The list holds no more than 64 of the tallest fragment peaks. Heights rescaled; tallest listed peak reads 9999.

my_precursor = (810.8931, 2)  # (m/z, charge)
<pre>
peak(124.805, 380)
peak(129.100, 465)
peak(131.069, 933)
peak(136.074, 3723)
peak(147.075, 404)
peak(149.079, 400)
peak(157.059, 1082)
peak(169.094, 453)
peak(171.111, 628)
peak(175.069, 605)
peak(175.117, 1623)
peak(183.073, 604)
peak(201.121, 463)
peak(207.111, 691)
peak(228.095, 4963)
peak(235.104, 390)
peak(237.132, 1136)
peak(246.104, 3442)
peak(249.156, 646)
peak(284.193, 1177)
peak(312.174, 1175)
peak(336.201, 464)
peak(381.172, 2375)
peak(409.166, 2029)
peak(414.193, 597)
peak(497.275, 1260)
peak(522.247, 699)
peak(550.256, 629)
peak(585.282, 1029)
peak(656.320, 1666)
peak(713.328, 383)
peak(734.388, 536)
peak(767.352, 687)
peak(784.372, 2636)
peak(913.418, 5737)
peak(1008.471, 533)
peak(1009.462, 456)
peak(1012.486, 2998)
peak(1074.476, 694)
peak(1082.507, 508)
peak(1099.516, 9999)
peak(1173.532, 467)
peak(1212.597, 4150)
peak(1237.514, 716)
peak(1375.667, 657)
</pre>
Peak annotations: {"y1 +R": 175.117, "y2 +H": 312.174, "y4 +C(cam)I": 585.282, "y5 +A": 656.320, "y6 +Q": 784.372, "y7 +E": 913.418, "y8 +V": 1012.486, "y9 +S": 1099.516, "y9++": 550.256, "y10 +L": 1212.597, "y11 +Y": 1375.667, "b2 +SS": 175.069, "b3 +A": 246.104, "b4 +Y": 409.166, "b5 +L": 522.247, "y6-NH3": 767.352, "b2-H2O": 157.059, "b3-H2O": 228.095, "a2": 147.075, "a4": 381.172, "internal LS": 201.121, "internal AY-CO": 207.111, "internal AY": 235.104, "imm(Y)": 136.074}
Proposed peptide: SSAYLSVEQAC(cam)IHR, probability 0.99
Mods: carbamidomethylation on C11
Monoisotopic mass: 1619.7726 Da
Error: -0.6 ppm
Share of listed intensity explained: 80%
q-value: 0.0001
Precursor neutral mass: 1619.772 Da
Residues the ladder does not order: C11-I12

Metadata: Source organism: Arabidopsis thaliana. Proteolysis was carried out with trypsin. The instrument was Orbitrap Exploris 480, and the fragmentation method was HCD.